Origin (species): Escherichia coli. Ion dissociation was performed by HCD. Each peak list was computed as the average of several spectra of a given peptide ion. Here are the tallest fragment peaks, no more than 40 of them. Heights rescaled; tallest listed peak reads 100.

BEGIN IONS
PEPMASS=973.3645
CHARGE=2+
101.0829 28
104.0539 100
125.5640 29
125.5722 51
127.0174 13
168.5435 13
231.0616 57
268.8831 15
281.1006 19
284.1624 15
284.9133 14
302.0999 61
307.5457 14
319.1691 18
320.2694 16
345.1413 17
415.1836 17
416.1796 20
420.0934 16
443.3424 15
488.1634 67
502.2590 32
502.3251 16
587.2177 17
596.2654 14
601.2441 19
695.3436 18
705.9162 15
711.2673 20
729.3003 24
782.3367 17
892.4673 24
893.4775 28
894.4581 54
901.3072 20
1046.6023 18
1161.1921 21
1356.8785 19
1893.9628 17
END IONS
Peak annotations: 104.0539 = imm(M) | 231.0616 = b2 | 281.1006 = y2 | 302.0999 = b3 | 488.1634 = b5 | 601.2441 = b6 | 729.3003 = b8 | 782.3367 = b9-H2O | 901.3072 = y10
Likeliest peptide: N(deam)DAADLGAAGGMGGMGGM(ox)GGMM - 45%; alternatively N(deam)DAADLGAAGGMGGM(ox)GGMGGMM - 35%
Localization is not certain.